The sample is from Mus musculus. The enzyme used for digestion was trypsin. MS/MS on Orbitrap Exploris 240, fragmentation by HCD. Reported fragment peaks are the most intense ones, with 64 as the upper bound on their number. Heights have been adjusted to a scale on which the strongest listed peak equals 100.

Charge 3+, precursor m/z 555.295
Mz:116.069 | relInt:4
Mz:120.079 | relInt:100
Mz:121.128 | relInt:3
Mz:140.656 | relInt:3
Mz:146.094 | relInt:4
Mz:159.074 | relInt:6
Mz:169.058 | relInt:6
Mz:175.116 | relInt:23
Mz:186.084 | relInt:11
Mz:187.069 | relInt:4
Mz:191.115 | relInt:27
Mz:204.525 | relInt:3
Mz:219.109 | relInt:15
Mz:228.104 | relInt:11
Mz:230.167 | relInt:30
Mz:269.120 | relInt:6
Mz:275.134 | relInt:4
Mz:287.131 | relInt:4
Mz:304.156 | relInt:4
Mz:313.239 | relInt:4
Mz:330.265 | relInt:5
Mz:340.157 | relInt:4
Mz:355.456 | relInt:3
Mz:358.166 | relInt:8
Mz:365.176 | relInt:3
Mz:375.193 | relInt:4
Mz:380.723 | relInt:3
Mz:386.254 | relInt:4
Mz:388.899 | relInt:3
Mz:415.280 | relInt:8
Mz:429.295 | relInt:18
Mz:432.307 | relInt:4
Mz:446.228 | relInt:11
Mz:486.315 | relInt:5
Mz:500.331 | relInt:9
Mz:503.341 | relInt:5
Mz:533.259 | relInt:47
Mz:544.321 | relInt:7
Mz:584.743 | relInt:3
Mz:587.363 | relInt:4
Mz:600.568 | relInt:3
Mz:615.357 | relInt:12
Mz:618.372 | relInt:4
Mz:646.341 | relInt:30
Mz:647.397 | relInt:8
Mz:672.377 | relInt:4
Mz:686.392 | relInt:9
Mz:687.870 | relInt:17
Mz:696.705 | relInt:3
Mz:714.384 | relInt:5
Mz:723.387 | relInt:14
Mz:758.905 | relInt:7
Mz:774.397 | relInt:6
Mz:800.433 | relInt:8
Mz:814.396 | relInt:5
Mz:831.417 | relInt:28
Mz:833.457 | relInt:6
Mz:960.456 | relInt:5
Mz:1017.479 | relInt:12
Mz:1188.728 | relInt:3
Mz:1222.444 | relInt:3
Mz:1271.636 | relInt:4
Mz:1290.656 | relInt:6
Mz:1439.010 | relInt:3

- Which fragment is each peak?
  175.12,y1 +R
304.16,y2 +E
375.19,y3 +A
446.23,y4 +A
533.26,y5 +S
646.34,y6 +L
774.40,y7 +Q
831.42,y8 +G
960.46,y9 +E
1017.48,y10 +G
687.87,y11++ +K[+229.1629]
723.39,y12++ +A
758.91,y13++ +A
219.11,b2 +FA
647.40,b4 +AK[+229.1629]
833.46,b6 +GE
287.13,y2-NH3
358.17,y3-NH3
814.40,y8-NH3
714.38,y12-H2O++
191.12,a2
159.07,int(SA)
169.06,int(GE-H2O)
186.08,int(GQ)
187.07,int(GE)
415.28,int(K[+229.1629]G)
429.30,int(AK[+229.1629])
486.32,int(AK[+229.1629]G)
500.33,int(AAK[+229.1629])
544.32,int(K[+229.1629]GE)
615.36,int(AK[+229.1629]GE)
120.08,imm. F
230.17,tag ion

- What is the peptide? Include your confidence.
  FAAK[+229.1629]GEGQLSAAER
Est. probability: 99%

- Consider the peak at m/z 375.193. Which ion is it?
  The peak at m/z 375.193 is y3: the last 3 residues (AER), charge 1+.